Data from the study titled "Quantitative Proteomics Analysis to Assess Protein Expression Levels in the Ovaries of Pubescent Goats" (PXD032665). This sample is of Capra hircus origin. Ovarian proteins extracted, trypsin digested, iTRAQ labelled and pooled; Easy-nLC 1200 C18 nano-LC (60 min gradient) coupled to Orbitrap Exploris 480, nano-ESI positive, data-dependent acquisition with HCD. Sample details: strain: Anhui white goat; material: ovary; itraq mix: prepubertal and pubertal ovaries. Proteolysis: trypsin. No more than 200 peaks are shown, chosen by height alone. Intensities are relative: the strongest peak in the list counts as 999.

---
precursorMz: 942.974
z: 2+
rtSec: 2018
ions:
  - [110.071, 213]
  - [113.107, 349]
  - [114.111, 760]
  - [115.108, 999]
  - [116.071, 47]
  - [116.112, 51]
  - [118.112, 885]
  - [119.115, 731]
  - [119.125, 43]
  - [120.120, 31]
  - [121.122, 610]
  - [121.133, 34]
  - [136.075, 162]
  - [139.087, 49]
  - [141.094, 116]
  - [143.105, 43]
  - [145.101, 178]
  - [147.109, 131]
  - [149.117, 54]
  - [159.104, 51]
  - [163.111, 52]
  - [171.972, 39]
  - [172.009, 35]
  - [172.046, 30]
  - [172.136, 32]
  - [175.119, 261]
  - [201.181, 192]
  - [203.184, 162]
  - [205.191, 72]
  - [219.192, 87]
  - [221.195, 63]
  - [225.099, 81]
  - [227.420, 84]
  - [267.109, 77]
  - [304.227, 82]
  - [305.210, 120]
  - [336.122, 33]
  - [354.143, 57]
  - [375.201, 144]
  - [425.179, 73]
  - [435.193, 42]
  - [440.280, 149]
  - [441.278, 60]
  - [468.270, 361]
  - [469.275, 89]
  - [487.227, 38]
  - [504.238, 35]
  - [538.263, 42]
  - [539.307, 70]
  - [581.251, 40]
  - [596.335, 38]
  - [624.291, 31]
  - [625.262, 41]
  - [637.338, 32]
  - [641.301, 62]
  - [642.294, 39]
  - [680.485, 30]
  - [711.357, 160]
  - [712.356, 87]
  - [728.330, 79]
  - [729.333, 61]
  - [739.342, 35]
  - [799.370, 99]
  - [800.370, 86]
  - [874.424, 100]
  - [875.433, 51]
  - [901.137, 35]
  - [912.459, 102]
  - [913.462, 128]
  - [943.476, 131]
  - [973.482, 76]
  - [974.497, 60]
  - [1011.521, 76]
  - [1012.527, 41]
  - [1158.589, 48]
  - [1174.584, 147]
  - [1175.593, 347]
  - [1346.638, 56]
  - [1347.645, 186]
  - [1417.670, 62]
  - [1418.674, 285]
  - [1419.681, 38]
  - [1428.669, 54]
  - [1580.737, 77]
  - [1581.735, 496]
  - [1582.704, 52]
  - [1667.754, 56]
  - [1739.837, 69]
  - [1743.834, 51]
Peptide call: (+304.21)-YAGDYVLASHEAER
Match confidence: secure
Alternatives: -
PTMs: an iTRAQ 8-plex tag on the N-terminus | Formula: C76[13C]7H125N22[15N]O27 | Theoretical neutral mass: 1883.9320 Da | Bond coverage: 12 of 13 | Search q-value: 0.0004 | Residues the ladder does not order: A12-E13
Ion assignments:
| m/z | ion |
|---|---|
| 175.119 | y1 |
| 375.201 | y3 |
| 504.238 | y4 |
| 641.301 | y5 |
| 728.330 | y6 |
| 799.370 | y7 |
| 912.459 | y8 |
| 1011.521 | y9 |
| 1174.584 | y10 |
| 1346.638 | y12 |
| 1417.670 | y13 |
| 468.270 | b1 |
| 539.307 | b2 |
| 596.335 | b3 |
| 711.357 | b4 |
| 874.424 | b5 |
| 973.482 | b6 |
| 440.280 | a1 |
| 354.143 | int. SHE |
| 425.179 | int. ASHE |
| 110.071 | immonium H |
| 136.075 | immonium Y |
| 113.107 | tag reporter |
| 114.111 | tag reporter |
| 115.108 | tag reporter |
| 116.112 | tag reporter |
| 118.112 | tag reporter |
| 119.115 | tag reporter |
| 120.120 | tag reporter |
| 121.122 | tag reporter |
| 469.275 | b1+i |
| 712.356 | b4+i |
| 729.333 | y6+i |
| 800.370 | y7+i |
| 875.433 | b5+i |
| 1012.527 | y9+i |